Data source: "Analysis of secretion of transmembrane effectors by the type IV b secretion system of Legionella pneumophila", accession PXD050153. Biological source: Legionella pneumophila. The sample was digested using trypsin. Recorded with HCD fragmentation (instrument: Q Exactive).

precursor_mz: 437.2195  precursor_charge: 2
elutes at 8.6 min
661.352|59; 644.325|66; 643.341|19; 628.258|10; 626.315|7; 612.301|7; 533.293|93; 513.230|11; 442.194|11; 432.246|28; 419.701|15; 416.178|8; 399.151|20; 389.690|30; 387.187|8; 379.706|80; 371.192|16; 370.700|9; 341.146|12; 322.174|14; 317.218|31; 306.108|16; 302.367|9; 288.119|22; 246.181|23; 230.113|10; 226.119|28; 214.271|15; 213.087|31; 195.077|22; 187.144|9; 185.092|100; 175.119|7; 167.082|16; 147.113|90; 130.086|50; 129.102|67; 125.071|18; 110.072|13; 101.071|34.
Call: DPQTDAVK, very high
Modified residues: none
Elemental formula: C36H60N10O15
Calculated mass: 872.4240 Da
Backbone bonds with an ion: 7 of 7
Measured neutral mass: 872.424 Da
Labelled peaks: 101.071 immonium Q; 129.102 y1-H2O; 130.086 y1-NH3; 147.113 y1; 185.092 a2; 195.077 b2-H2O; 213.087 b2; 226.119 int(PQ); 230.113 int(QT); 246.181 y2; 288.119 int(TDA); 317.218 y3; 322.174 y6-H2O++; 341.146 b3; 370.700 y7-H2O++; 371.192 y7-NH3++; 379.706 y7++; 387.187 int(TDAV); 416.178 int(QTDA); 432.246 y4; 442.194 b4; 513.230 int(PQTDA); 533.293 y5; 612.301 int(PQTDAV); 628.258 b6; 643.341 y6-H2O; 644.325 y6-NH3; 661.352 y6